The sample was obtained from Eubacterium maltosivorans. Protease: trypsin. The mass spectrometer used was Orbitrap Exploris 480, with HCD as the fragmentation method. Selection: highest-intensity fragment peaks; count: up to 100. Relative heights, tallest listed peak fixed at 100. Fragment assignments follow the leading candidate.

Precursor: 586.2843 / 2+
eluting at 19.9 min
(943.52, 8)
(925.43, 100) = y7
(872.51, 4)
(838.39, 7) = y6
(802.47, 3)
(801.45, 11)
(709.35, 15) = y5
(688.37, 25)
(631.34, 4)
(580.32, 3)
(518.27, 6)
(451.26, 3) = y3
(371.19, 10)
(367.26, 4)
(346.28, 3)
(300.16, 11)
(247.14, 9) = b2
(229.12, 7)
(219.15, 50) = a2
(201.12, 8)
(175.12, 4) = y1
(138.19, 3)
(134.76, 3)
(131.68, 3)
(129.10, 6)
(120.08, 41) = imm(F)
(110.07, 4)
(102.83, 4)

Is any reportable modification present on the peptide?
The answer is no.

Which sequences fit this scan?
FVSEEEYLR
P(correct): 99%
Likely co-fragmented peptide: DIAAIGITNQR (2+, m/z 586.32): 229.12 is b2; 300.16 is b3; 371.19 is b4; 518.27 is y4; 688.37 is y6; 801.45 is y7